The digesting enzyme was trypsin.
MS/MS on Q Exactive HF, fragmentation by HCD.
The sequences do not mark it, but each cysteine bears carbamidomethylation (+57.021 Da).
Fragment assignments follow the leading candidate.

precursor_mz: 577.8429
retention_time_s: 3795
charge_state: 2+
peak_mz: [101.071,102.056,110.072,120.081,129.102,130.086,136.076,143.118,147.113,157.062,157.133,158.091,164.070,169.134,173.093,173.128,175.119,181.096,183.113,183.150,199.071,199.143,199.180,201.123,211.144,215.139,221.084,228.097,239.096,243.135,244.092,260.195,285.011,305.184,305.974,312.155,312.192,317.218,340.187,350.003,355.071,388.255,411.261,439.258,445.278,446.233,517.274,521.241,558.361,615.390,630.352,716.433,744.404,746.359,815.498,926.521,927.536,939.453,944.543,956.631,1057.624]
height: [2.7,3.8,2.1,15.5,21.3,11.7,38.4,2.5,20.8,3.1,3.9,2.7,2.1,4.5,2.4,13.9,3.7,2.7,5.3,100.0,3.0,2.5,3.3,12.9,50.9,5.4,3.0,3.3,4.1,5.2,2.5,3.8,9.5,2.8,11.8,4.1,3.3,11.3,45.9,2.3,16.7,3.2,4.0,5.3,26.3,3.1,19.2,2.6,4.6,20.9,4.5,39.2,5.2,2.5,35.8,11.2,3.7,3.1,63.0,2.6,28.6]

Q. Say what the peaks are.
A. imm(E) (102.056); y1-H2O (129.102); y1-NH3 (130.086); y1 (147.113); int VT-CO (173.128); int VT-H2O (183.113); a2 (183.150); int VT (201.123); b2 (211.144); int LE-CO (215.139); int LE (243.135); y2 (260.195); a3 (312.192); y3 (317.218); b3 (340.187); y4 (388.255); a4 (411.261); b4 (439.258); y5 (445.278); y6 (558.361); y7 (615.390); y8 (716.433); y9 (815.498); y10-H2O (926.521); y10 (944.543); y11 (1057.624)

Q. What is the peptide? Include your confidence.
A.
#1 PLEVTGIGAGLK (0.99)

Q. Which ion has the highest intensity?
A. For m/z 183.150, the assignment is a2: the first 2 residues (PL), charge 1+, minus CO.